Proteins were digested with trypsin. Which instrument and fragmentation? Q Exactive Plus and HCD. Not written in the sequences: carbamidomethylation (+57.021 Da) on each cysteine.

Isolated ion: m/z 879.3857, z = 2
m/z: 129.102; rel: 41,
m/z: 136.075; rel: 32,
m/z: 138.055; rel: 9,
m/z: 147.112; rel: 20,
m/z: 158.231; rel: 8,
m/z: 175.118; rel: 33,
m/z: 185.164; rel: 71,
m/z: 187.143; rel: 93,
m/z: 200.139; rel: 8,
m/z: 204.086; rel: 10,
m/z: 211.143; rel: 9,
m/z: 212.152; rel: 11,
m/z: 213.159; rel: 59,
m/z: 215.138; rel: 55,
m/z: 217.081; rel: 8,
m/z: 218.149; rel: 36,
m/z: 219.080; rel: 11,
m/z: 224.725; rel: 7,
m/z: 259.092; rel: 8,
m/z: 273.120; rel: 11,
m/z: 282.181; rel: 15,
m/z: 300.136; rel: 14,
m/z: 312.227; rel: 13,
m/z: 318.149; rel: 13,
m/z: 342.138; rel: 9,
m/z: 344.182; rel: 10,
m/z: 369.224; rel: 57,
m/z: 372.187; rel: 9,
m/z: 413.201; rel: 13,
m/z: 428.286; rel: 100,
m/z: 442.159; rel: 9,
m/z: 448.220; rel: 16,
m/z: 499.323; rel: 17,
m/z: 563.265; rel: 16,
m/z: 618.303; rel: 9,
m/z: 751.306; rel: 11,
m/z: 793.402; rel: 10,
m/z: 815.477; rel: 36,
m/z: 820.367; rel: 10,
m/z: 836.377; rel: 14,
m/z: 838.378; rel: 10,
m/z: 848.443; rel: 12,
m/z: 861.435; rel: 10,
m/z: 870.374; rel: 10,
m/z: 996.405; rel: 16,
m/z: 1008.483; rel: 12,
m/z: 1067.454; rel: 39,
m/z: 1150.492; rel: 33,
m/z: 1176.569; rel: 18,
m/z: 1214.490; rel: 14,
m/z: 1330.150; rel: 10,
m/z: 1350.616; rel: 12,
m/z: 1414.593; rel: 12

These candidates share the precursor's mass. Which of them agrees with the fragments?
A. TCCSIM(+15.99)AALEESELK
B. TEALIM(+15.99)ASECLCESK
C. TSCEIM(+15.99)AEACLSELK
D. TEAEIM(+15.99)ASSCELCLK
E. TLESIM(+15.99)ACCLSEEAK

E.

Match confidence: probable, 90%
What each peak is:
129.102  y(1)-18
147.112  y(1)
187.143  a(2)
200.139  y(2)-18
215.138  b(2)
218.149  y(2)
344.182  b(3)
413.201  b(4)-18
563.265  y(5)
836.377  y(7)
870.374  p-18(2+)
996.405  y(8)
1067.454  y(9)
1214.490  y(10)
1414.593  y(12)